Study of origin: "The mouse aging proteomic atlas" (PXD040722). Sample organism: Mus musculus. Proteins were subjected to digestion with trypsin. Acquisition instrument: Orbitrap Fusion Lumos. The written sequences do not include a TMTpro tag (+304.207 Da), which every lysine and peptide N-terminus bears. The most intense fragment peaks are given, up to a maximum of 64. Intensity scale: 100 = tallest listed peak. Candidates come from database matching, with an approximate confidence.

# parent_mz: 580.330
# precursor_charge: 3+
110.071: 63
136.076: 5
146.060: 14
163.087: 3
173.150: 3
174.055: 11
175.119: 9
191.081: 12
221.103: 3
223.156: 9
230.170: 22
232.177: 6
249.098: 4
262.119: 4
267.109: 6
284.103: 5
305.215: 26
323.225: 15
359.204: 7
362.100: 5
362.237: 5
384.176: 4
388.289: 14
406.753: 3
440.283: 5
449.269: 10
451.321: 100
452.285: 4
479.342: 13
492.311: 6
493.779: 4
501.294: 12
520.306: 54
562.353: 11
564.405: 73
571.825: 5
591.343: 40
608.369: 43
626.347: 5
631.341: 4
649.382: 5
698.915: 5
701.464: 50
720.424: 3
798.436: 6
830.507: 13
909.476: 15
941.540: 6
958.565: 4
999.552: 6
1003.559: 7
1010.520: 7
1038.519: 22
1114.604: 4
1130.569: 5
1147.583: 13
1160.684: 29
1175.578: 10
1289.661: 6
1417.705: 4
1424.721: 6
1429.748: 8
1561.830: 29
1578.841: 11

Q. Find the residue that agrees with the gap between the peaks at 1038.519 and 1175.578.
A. A residue mass of 137.059, that of histidine (H), matches the observed gap of 137.059.

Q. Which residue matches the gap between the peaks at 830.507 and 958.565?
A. With a residue mass of 128.059, glutamine (Q) matches the gap of 128.058.

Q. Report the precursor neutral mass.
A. Computed: 1737.968 Da. Method: (m/z − 1.00728) × 3.

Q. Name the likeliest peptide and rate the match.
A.
  GSAAW(+3.99)QEHLK [0.90]

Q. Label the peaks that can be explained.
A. y1 451.321; y2 564.405; y3 701.464; y4 830.507; y5 958.565; b1 362.237; b2 449.269; b3 520.306; b4 591.343; b6 909.476; b7 1038.519; b8 1175.578; y4-H2O 2+ 406.753; y5-NH3 941.540; a3 492.311; a7 1010.520; a8 1147.583; internal EH-H2O 249.098; internal AW(+3.99) 262.119; internal EH 267.109; imm(H) 110.071; cleaved tag 305.215

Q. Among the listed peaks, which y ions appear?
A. y1, y2, y3, y4 and y5.